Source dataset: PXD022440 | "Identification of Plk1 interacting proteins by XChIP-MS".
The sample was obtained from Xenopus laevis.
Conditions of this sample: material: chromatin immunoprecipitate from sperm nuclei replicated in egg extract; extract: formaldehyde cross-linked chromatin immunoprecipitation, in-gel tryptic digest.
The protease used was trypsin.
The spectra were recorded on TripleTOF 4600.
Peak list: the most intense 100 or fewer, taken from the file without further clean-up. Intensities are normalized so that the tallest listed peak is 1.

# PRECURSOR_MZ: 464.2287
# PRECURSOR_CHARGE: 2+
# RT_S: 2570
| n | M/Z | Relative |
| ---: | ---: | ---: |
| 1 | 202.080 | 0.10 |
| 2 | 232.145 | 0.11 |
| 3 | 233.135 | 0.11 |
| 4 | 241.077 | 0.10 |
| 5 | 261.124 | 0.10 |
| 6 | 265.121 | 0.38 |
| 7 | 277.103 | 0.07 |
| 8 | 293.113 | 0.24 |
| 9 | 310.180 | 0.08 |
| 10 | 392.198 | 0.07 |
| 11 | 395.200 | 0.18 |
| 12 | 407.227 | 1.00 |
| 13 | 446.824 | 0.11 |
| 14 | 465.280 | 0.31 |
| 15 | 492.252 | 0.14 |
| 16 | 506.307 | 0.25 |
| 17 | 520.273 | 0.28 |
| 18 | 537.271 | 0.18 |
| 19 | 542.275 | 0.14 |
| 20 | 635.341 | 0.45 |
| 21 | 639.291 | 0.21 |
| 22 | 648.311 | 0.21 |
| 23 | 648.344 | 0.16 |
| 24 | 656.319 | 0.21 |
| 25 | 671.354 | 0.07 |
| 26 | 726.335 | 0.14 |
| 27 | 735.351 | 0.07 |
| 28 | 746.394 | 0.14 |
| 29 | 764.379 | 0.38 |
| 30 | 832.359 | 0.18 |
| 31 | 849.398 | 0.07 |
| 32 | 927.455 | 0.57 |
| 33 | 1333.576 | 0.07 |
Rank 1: YEEVPYK
Reliability: near certain, 99%
Modified residues: none
Molecular formula: C44H62N8O14
Residues whose order the peaks leave open: Y6-K7
What each peak is:
ion	m/z
int. PY	261.124
a2+	265.121
b2+	293.113
y2+	310.180
y3+	407.227
y4+	506.307
y5+	635.341
y6+	764.379